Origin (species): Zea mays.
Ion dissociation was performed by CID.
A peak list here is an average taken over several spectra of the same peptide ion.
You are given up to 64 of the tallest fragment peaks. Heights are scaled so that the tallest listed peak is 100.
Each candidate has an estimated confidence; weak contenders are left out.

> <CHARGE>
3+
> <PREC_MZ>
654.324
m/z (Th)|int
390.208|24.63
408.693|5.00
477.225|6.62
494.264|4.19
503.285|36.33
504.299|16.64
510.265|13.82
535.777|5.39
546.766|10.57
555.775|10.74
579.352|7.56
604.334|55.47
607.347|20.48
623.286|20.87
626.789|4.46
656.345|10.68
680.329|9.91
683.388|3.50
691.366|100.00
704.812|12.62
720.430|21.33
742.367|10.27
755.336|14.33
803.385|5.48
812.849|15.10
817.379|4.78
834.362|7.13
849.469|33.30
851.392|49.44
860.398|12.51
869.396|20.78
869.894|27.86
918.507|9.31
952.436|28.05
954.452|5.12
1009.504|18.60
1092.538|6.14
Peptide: GSIVHLLEC[Carbamidomethyl]TC[Carbamidomethyl]STIQSR (prob. 0.99)
Mods: carbamidomethylation on C9 and carbamidomethylation on C11
Formula: C80H137N25O28S2
Bond coverage: 10 of 16
Fragment ions: 691.366 y6; 604.334 y5; 851.392 y7; 503.285 y4; 849.469 b8; 952.436 y8; 390.208 y3; 720.430 b7; 607.347 b6; 1009.504 b9; 555.775 b10 2+; 546.766 b10-H2O 2+; 579.352 a6; 834.362 y7-NH3; 1092.538 b10-H2O; 626.789 b11-H2O 2+; 494.264 b5